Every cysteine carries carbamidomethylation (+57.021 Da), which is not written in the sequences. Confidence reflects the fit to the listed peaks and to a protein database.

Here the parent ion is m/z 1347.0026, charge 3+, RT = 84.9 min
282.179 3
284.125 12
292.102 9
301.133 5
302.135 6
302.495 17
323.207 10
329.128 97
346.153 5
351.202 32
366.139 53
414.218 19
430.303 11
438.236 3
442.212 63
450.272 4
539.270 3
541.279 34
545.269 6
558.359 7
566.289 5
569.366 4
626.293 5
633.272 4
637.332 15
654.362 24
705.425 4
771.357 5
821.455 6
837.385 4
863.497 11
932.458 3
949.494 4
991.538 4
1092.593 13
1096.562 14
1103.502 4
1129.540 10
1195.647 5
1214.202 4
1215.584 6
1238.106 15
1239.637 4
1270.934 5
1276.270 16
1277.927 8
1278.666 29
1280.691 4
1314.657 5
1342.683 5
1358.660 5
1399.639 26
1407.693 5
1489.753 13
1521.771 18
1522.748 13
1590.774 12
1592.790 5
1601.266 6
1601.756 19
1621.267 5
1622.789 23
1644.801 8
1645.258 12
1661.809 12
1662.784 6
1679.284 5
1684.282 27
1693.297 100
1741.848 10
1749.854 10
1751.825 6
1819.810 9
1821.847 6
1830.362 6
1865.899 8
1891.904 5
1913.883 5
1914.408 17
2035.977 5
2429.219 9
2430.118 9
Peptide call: none found

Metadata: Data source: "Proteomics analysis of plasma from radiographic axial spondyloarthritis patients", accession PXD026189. The sample is from Homo sapiens. Sample conditions: material: depleted plasma; treatment: adalimumab; clinical group: axial spondyloarthritis, non-responder. Cleaved with trypsin. What were the spectra measured on? Q Exactive HF.